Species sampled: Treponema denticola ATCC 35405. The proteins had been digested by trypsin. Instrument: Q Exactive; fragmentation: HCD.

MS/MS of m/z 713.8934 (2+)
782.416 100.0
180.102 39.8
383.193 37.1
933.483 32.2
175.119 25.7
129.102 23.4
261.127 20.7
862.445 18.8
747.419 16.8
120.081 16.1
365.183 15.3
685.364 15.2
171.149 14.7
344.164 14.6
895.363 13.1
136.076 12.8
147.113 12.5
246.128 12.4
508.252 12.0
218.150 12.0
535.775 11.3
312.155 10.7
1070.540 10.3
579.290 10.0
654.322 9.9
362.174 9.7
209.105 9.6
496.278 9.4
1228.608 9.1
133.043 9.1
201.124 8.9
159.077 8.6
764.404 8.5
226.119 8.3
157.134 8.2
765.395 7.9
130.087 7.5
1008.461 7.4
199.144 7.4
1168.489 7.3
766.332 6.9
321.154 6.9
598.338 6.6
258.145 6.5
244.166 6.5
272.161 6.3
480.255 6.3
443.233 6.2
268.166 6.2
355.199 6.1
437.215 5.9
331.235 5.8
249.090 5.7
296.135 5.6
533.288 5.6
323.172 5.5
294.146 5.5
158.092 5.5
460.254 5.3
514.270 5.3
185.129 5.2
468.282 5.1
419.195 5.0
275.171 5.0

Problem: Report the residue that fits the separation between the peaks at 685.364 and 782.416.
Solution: Gap of 97.052 observed, consistent with residue mass 97.053 for proline (P).

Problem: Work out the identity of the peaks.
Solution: 147.113 -> y(1), 275.171 -> y(3), 460.254 -> y(5), 685.364 -> y(7), 782.416 -> y(8), 261.127 -> b(2), 362.174 -> b(3), 129.102 -> y(1)-H2O, 130.087 -> y(1)-NH3, 258.145 -> y(3)-NH3, 765.395 -> y(8)-NH3, 344.164 -> b(3)-H2O, 443.233 -> b(4)-H2O, 468.282 -> b(5)-CH4SO, 514.270 -> b(5)-H2O, 272.161 -> int(TVA), 323.172 -> int(PPQ), 419.195 -> int(M[Oxidation]TVA), 437.215 -> int(PPQN), 508.252 -> int(PPQNA), 579.290 -> int(PPQNAA)

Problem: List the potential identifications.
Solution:
1. LM[Oxidation]TVAIPPQNAAGK [98%]
Likely also present: VVSAHADTLGAMVR/2 at m/z 713.88, with 175.119 -> y(1), 199.144 -> b(2), 533.288 -> y(5), 747.419 -> y(7), 862.445 -> y(8), 933.483 -> y(9), 1070.540 -> y(10), 1228.608 -> y(12)